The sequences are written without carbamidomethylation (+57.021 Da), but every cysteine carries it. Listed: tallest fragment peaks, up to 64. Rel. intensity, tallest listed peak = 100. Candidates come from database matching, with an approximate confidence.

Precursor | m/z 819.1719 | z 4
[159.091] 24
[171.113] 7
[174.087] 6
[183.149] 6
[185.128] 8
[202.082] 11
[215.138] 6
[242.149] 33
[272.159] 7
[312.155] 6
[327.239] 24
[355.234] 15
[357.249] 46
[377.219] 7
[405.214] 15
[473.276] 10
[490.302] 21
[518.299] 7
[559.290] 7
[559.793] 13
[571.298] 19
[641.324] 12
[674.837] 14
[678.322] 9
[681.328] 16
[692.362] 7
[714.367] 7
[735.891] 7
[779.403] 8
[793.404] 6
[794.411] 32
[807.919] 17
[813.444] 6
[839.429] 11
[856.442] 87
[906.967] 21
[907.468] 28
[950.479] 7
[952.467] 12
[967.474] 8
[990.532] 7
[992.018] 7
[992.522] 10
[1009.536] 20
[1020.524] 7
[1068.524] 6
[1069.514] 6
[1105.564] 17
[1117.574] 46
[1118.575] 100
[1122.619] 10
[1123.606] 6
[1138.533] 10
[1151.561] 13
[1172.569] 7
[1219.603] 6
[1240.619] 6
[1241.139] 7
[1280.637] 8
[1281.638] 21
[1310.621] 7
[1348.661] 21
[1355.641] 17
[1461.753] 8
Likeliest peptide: NSATGLHIPVDWGITPGSGPGHLGLFGYDPIK (0.99)
Mods: none
Mass error: -1.0 ppm
Protein: Probable 2,3-bisphosphoglycerate-independent phosphoglycerate mutase (apgM, O66820)
Protein's organism: Aquifex aeolicus
Observed mass: 3272.658 Da
Stretches of unproven order: N1-S2, A3-H7, P9-V10, G19-H22, G24-L25, G27-D29, P30-K32
Peak labels: y3+ (357.249); y6+ (692.362); y7+ (839.429); y9+ (1009.536); y10+ (1122.619); y14++ (735.891); y15++ (779.403); y16++ (807.919); y17++ (856.442); y17+++ (571.298); y18++ (906.967); y20++ (992.018); b2+ (202.082); b7+ (681.328); b8+ (794.411); b10+ (990.532); b11+ (1105.564); b13+ (1348.661); b13++ (674.837); b14+ (1461.753); a2+ (174.087); internal GL (171.113); internal IT (215.138); internal TGL (272.159); internal PVD (312.155); imm W (159.091); y18++ iso1 (907.468); y20++ iso1 (992.522)

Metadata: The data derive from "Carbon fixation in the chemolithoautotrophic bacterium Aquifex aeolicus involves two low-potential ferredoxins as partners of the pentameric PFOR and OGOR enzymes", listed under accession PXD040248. The sample analysed here came from Aquifex aeolicus. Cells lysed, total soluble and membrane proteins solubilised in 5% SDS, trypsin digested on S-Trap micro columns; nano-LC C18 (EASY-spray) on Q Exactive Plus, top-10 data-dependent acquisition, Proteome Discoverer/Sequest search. Conditions of this sample: strain: VF5; material: cells; medium: SME mineral medium with thiosulfate under H2/CO2; time: late exponential phase; extract: total protein extract (5% SDS), S-Trap digestion. The protease used was trypsin. For these spectra the fragmentation method was HCD.